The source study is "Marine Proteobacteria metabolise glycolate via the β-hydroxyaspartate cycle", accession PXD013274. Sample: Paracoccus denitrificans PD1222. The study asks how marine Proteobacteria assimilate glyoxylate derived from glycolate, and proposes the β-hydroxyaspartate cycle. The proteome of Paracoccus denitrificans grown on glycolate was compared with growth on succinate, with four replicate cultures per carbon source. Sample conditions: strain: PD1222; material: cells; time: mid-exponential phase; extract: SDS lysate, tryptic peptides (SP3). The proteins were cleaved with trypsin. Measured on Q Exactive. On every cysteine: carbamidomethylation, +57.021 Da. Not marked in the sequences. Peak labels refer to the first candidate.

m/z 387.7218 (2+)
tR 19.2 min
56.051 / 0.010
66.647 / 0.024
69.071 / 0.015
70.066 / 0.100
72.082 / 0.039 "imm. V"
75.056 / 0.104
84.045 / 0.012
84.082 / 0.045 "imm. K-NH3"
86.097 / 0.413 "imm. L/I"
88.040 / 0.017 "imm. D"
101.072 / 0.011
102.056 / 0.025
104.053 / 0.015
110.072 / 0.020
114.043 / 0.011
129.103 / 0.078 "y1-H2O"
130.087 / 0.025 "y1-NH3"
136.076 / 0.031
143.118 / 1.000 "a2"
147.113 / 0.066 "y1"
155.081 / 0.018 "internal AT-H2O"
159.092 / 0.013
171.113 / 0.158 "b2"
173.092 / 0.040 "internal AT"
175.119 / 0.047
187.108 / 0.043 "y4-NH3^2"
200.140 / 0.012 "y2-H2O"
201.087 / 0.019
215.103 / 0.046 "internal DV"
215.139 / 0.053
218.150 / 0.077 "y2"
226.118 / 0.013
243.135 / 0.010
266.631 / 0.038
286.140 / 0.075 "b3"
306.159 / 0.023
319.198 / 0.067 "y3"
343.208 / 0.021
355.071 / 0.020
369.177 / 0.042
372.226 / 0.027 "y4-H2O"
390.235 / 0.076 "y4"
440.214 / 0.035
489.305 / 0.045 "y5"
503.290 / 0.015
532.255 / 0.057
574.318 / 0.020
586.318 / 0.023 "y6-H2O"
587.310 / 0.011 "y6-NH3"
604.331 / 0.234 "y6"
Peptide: GIDVATAK
Conf.: confident, 99%
Chemical formula: C33H59N9O12 | Mass error: +0.9 ppm | Explained intensity: 77% | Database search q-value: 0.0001 | Species: Paracoccus denitrificans | Precursor neutral mass: 773.429 Da | Stretches of unproven order: G1-I2